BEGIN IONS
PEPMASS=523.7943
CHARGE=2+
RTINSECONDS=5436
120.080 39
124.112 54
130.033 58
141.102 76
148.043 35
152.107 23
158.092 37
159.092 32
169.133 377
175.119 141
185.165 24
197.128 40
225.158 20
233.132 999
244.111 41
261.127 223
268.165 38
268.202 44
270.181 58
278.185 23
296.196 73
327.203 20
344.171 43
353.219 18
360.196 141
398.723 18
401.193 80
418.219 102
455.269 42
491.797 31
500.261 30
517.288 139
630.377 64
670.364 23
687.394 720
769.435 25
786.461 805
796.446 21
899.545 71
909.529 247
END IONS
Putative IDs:
* M(+15.99)IVGLVGWR (prob. 99%)
Elemental formula: C48H79N13O11S
Theoretical neutral mass: 1045.5743 Da
Intensity explained: 77%
Bond coverage: 7 of 8
Protein match: Aspartate-semialdehyde dehydrogenase (asd, Q1LKH8)
Residues: 1-9
Neutral mass: 1045.574 Da
Order taken from the database: G7-W8
Fragment matches: y1 +R at 175.119; y3 +GW at 418.219; y4 +V at 517.288; y5 +L at 630.377; y6 +G at 687.394; y7 +V at 786.461; y8 +I at 899.545; b2 +M(+15.99)I at 261.127; b3 +V at 360.196; y1-17 at 158.092; y2-17 at 344.171; y3-17 at 401.193; y4-17 at 500.261; y6-17 at 670.364; y7-17 at 769.435; b2-64 at 197.128; b3-64 at 296.196; b4-64 at 353.219; a2 at 233.132; prec-64^2 at 491.797; int(IVG) at 270.181; int(GLVG) at 327.203; imm. W at 159.092

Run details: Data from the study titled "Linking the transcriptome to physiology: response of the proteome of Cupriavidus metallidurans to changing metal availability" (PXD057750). Organism: Cupriavidus metallidurans CH34. Recorded for this sample: medium: Tris-buffered mineral salt medium with sodium gluconate. Proteins were proteolysed with trypsin. Which instrument and fragmentation? Orbitrap Exploris 480 and HCD.